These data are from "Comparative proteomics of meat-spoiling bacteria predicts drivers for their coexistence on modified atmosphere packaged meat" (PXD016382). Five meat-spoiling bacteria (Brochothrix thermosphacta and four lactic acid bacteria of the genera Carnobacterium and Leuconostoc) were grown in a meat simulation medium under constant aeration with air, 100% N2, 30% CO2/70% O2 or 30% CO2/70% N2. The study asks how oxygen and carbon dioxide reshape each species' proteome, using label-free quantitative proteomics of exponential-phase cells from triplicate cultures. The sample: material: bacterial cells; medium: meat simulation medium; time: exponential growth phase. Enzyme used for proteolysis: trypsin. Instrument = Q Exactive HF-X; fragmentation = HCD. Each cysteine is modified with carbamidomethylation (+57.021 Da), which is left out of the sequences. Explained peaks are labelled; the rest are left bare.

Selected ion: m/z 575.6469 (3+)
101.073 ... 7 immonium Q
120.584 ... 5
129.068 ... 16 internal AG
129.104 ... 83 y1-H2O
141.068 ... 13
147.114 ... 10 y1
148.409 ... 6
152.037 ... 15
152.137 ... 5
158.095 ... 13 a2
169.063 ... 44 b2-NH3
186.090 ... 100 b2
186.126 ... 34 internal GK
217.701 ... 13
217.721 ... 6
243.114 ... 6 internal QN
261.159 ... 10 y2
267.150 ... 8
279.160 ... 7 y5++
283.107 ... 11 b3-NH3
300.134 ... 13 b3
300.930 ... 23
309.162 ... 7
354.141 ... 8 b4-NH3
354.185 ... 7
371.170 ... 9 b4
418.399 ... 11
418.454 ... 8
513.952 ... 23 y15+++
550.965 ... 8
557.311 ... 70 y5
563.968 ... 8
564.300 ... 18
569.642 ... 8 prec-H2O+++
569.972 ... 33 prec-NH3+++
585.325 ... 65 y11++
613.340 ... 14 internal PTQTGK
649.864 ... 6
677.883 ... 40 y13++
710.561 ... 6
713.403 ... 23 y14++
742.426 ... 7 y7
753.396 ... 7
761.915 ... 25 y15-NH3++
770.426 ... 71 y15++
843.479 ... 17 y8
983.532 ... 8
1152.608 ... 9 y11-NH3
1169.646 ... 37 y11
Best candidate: GQNAGKPTQTGKPAQNK (prob. 99%)
Molecular formula: C71H121N25O25; Monoisotopic mass: 1723.8965 Da; Share of listed intensity explained: 81%; Cleavages seen: 9 of 16; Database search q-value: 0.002; Measured neutral mass: 1723.919 Da; Specificity: one end was not made by the enzyme; Order not shown by the fragments: G1-Q2, G5-K6, P7-Q9, G11-K12, P13-Q15